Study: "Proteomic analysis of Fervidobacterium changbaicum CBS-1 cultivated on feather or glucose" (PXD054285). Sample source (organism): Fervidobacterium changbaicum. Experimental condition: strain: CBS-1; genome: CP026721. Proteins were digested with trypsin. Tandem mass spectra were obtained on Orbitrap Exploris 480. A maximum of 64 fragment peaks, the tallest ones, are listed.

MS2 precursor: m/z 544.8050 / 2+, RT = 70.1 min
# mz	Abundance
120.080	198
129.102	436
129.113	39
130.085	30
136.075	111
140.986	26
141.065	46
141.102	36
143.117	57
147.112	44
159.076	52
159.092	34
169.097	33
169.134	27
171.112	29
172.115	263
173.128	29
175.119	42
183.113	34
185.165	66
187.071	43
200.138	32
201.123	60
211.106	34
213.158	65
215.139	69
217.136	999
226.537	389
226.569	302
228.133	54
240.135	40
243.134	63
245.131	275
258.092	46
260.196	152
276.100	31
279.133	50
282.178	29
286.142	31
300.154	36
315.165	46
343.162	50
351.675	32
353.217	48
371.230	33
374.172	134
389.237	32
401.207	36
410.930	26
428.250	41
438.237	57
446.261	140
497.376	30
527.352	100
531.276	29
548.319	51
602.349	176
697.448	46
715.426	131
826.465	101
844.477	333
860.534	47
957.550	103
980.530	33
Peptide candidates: {"MIELGVGEKL": "very high"}
Mass error: +0.7 ppm
Matched intensity: 49%
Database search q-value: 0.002
Protein match: TIGR00266 family protein (CBS1_04725, A0ABX5QRW5)
Protein's organism: Fervidobacterium changbaicum
Measured neutral mass: 1087.595 Da
Cleavage: one end was not made by the enzyme
Ion assignments: y2 260.196; y3 389.237; y4 446.261; y6 602.349; y7 715.426; y8 844.477; y9 957.550; b2 245.131; b3 374.172; y3-H2O 371.230; y4-H2O 428.250; y8-H2O 826.465; a2 217.136; int LG-CO 143.117; int GE-CO 159.076; int LG 171.112; int GE 187.071; int IE-CO 215.139; int IE 243.134; int ELG 300.154; int GEK 315.165; int GVGE 343.162